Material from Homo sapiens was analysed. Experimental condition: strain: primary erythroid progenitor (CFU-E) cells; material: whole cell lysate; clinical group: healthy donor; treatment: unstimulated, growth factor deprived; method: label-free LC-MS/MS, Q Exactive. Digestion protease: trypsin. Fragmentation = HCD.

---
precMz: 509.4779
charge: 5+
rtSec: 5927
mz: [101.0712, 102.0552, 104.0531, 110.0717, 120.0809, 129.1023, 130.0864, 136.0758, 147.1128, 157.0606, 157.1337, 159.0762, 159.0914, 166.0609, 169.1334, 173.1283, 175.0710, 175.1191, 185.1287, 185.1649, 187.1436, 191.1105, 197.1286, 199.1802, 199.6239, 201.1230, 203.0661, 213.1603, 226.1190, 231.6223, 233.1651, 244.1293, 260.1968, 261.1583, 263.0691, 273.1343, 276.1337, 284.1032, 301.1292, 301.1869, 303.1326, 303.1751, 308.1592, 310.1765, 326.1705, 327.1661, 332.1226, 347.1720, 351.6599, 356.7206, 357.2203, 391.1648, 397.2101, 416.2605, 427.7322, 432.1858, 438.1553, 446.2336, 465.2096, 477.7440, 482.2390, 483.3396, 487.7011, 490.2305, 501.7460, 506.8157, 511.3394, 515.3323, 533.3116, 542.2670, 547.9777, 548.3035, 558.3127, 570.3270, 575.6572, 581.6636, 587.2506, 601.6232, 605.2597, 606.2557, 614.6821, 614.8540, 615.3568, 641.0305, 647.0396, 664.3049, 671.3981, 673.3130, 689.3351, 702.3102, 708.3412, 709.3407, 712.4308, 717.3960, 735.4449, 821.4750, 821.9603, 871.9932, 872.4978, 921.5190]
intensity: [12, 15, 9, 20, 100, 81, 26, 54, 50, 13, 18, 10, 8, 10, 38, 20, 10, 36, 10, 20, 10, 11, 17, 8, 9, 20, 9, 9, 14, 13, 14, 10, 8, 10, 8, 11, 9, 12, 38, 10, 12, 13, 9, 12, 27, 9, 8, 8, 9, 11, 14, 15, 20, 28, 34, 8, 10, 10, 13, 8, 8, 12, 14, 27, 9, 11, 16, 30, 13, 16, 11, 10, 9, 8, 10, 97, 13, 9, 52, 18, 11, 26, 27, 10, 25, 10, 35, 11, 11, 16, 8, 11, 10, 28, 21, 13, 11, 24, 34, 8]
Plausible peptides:
1. KDM[Oxidation]VDPVTGDKLTDRDIIVLQR | secure
Formula: C108H187N31O37S | Monoisotopic mass: 2542.3425 Da | Precursor mass error: +4.2 ppm | Share of listed intensity explained: 36% | Bonds covered: 16 of 21 | Protein: Nitric oxide synthase-interacting protein (NOSIP, Q9Y314) | Protein positions: 257-278 | Species: Homo sapiens | Neutral mass: 2542.353 Da | Order not shown by the fragments: K1-D2, G9-D10, T13-D14, R15-D16
Fragment matches: y1 175.1191, y2 303.1751, y3 416.2605, y4 515.3323, y8^2 506.8157, y10^2 614.8540, y11^2 671.3981, y12^2 735.4449, y14^2 821.4750, y14^3 547.9777, y15^2 871.9932, y15^3 581.6636, y16^2 921.5190, y16^3 614.6821, y17^3 647.0396, b2 244.1293, b3 391.1648, b4 490.2305, b5 605.2597, b5^2 303.1326, b6 702.3102, b6^2 351.6599, b16^3 601.6232, b2-H2O 226.1190, b3-CH4SO 327.1661, b5-H2O 587.2506, imm Q 101.0712, imm M 104.0531, y10^2 M+1 615.3568, y15^2 M+1 872.4978